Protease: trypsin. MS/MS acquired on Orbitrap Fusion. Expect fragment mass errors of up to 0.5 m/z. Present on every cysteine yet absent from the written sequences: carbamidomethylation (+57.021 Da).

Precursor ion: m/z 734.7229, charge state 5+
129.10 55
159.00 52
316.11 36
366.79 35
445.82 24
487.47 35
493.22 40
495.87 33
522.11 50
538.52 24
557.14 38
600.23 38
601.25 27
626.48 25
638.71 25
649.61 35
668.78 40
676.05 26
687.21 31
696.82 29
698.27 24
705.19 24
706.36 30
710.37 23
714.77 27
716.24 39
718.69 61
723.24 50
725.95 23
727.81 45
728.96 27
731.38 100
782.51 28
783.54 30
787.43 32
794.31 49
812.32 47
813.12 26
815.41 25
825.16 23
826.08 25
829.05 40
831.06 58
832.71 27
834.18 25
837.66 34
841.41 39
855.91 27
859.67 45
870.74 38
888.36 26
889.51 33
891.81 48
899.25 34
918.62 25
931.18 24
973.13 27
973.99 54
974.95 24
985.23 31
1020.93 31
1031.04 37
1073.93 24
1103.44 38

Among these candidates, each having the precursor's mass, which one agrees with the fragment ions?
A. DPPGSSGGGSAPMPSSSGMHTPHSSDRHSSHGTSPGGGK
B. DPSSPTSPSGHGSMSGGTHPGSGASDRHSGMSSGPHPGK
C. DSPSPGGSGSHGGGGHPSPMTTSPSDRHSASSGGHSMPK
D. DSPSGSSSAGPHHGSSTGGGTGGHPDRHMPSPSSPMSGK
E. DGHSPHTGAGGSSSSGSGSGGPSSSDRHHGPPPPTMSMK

E, peptide DGHSPHTGAGGSSSSGSGSGGPSSSDRHHGPPPPTMSMK. Matching b and y ions: 6 for A, 9 for B, 9 for C, 9 for D and 25 for E.

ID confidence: 99%
Peak labels: 731.38 (p-18^5), 129.10 (y1-18), 316.11 (b6^2), 366.79 (b7^2), 783.54 (y24^3), 888.36 (y8), 834.18 (b20^2), 918.62 (y29^3), 1073.93 (y21^2)